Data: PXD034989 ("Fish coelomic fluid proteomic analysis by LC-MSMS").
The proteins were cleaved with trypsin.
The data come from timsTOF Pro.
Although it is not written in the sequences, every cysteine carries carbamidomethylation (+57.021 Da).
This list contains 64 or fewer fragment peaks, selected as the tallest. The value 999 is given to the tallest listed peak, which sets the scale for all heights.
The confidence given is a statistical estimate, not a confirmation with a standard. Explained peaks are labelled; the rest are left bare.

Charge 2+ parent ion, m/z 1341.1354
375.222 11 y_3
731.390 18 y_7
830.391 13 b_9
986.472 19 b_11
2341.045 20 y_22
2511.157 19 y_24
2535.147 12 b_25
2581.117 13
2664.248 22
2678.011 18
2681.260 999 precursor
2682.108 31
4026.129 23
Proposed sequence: VAAVSSEDAGVYVCQAQNTEGVAEVK
Estimated confidence: high
Other candidates: none found
Modifications: only the fixed ones
Elemental formula: C112H181N31O43S
Theoretical neutral mass: 2680.2650 Da
Mass error: -3.3 ppm
Matched intensity: 91%
Cleavages seen: 7 of 25
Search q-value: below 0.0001
Neutral mass: 2680.256 Da
Residues whose order the peaks leave open: V1-A2, A3-V4, S5-A9, G10-V11, Y12-T19, E20-A23, E24-V25